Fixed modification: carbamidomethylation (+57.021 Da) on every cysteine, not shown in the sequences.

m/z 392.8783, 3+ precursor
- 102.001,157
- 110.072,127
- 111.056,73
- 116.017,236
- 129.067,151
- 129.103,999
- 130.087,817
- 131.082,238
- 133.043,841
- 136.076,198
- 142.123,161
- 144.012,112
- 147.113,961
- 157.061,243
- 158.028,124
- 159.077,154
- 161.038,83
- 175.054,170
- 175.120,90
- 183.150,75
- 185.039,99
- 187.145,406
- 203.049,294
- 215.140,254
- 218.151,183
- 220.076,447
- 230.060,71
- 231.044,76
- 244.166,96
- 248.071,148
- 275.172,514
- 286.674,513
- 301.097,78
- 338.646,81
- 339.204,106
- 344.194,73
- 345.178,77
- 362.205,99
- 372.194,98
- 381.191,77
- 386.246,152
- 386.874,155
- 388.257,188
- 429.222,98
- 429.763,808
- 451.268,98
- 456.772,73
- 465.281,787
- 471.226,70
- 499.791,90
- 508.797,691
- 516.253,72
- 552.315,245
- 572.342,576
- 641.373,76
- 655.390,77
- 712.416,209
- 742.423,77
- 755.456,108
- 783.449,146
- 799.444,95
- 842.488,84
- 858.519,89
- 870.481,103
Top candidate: CSASNRIIGAK
Assignment confidence: almost certain, 99%
Precursor mass error: +4.2 ppm | Matched intensity: 59% | Cleavages seen: 9 of 10
Interpreted peaks:
ion	m/z
int(GA)	129.067
y1-H2O	129.103
y1-NH3	130.087
int(SA-CO)	131.082
a1	133.043
y1	147.113
int(SA)	159.077
y2	218.151
a2	220.076
b2-H2O	230.060
b2	248.071
y3	275.172
b3-H2O	301.097
b6++	338.646
y7++	386.246
prec-H2O+++	386.874
y4	388.257
int(ASNR)	429.222
y8++	429.763
y9-NH3++	456.772
y9++	465.281
y10-H2O++	499.791
y10++	508.797
y8	858.519

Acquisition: Taxon: Homo sapiens. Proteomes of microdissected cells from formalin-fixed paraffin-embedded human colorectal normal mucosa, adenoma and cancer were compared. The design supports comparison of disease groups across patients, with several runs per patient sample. Sample details: material: colorectal tissue, microdissected cells (FFPE); clinical group: cancer. Proteins were digested with trypsin. The experiment used HCD for fragmentation.